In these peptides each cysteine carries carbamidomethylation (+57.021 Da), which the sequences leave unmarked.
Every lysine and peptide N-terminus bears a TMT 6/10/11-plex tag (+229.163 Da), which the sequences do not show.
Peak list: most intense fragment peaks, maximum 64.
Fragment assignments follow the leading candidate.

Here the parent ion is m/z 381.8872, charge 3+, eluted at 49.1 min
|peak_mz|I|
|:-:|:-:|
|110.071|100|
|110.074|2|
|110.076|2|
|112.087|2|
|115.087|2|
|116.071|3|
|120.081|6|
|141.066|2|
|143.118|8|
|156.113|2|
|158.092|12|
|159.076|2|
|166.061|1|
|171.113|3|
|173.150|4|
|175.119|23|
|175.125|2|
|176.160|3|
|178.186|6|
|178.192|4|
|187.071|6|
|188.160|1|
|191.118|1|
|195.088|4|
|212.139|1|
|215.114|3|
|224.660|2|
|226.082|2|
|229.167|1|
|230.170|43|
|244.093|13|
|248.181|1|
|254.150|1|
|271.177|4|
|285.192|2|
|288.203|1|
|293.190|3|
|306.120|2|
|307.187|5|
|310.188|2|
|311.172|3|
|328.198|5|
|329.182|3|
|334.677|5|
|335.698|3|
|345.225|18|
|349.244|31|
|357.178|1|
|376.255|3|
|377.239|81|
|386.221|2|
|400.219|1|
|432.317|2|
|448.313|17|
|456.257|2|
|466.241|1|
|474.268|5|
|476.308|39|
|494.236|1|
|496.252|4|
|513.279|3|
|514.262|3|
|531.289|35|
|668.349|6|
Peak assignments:
175.119 y1+ +R
288.203 y2+ +L
345.225 y3+ +G
474.268 y4+ +E
531.289 y5+ +G
668.349 y6+ +H
334.677 y6++
377.239 b1+ +F
476.308 b2+ +V
307.187 b3++ +H
335.698 b4++ +G
400.219 b5++ +E
158.092 y1-NH3+
271.177 y2-NH3+
328.198 y3-NH3+
456.257 y4-H2O+
513.279 y5-H2O+
514.262 y5-NH3+
349.244 a1+
448.313 a2+
143.118 internal GL-CO
159.076 internal GE-CO
171.113 internal GL
187.071 internal GE
195.088 internal HG
226.082 internal GEG-H2O
244.093 internal GEG
357.178 internal GEGL
110.071 H immonium
112.087 R-NH3 immonium
120.081 F immonium
230.170 whole tag
Peptide call: FVHGEGLR
Confidence: 0.99
Mods: only the fixed ones
Elemental formula: C49[13C]4H83N14[15N]O13
Theoretical neutral mass: 1142.6399 Da
Matched intensity: 87%
Backbone bonds with an ion: 7 of 7
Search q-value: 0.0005
Protein: Translocator protein (TSPO, P30536)
Residues: 25-32

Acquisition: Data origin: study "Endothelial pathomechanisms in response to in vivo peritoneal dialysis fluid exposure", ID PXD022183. The sample under study is from Homo sapiens. Digestion enzyme: trypsin. Setup: Q Exactive, HCD.